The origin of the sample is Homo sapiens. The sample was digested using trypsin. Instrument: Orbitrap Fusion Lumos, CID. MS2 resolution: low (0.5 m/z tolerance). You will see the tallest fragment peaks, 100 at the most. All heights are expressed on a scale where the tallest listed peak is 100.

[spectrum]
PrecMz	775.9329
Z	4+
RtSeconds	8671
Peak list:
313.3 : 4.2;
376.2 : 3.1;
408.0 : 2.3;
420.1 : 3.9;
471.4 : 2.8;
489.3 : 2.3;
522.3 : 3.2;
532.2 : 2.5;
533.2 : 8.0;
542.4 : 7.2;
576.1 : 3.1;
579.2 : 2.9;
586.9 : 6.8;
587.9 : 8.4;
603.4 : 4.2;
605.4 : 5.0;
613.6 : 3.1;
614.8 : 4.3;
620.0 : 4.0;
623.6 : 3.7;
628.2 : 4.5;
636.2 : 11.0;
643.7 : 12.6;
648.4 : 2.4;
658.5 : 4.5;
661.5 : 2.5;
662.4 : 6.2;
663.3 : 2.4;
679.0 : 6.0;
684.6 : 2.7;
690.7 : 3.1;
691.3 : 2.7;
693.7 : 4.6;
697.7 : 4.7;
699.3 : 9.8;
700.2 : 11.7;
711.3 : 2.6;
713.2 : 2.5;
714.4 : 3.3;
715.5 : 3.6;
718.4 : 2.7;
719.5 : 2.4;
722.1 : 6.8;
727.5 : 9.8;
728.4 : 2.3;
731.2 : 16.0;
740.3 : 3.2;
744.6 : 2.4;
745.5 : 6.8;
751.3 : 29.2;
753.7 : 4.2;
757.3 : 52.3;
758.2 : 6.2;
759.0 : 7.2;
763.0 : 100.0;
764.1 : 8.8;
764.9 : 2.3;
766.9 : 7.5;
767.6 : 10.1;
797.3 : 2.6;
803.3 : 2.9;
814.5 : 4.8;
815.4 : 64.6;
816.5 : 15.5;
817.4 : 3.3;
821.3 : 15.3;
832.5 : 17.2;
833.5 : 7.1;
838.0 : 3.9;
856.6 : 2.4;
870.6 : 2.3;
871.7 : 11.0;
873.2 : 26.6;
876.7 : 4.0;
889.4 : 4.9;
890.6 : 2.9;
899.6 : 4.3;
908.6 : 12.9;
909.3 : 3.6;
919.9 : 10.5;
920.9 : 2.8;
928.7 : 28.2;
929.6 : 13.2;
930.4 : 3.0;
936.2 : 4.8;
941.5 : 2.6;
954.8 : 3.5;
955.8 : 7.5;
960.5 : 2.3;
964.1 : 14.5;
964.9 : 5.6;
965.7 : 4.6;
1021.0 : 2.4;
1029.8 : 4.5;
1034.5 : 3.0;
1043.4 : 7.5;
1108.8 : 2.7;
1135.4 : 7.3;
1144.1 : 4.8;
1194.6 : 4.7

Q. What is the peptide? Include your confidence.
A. (+229.16)-SLDLSSPNMANTVNAALK(+229.16)PLETLSR
Estimated confidence: 99%

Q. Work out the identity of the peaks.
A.
ion	m/z
b9^2	587.9
y5	605.4
y9^2	643.7
b4	658.5
y6	718.4
b5-H2O	727.5
b5-H2O+i	728.4
b12^2	731.2
b5	745.5
y19^3	757.3
y7	815.4
y7+i	816.5
y13^2	821.3
b6	832.5
b6+i	833.5
y14^2	871.7
b15^2	873.2
b16^2	908.6
y15^2	928.7
y16^2	964.1